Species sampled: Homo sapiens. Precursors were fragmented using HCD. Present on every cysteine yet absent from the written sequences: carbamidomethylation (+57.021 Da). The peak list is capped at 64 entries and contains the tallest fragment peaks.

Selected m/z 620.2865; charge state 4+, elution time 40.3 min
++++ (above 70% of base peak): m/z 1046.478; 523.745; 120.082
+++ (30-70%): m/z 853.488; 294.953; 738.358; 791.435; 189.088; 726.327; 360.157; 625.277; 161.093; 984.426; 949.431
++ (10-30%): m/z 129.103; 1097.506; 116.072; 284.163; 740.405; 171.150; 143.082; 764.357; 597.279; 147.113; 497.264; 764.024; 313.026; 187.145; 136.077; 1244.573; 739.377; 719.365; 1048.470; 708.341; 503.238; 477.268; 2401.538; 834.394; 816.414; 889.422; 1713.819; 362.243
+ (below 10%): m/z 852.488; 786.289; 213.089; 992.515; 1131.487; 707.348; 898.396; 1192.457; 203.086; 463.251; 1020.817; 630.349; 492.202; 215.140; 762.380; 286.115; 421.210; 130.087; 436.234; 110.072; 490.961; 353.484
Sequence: STISNSHAQPFDFPDDNQN(+0.98)SKK
Probability correct: 85%
Other candidates: STISNSHAQPFDFPDDN(+0.98)QNSKK [5%]
Positional isomers that this scan does not fully resolve.
Calculated monoisotopic mass: 2477.1095 Da
Cleavages seen: 10 of 21
Organism: Homo sapiens
Order not fixed by the main ion series: S1-T2, S4-D12, N17-Q18, S20-K21
Marked peaks (top candidate): 147.113 (y1), 362.243 (y3), 477.268 (y4), 719.365 (y6), 834.394 (y7), 949.431 (y8), 1046.478 (y9), 523.745 (y9^2), 597.279 (y10^2), 726.327 (y19^3), 764.024 (y20^3), 189.088 (b2), 129.103 (y1-18), 130.087 (y1-17), 284.163 (b3-18), 503.238 (b10-18^2), 161.093 (a2), 187.145 (internal-TI-28), 213.089 (internal-PD), 215.140 (internal-TI), 360.157 (internal-PFD), 110.072 (imm(H)), 120.082 (imm(F)), 764.357 (y20^3 isotope)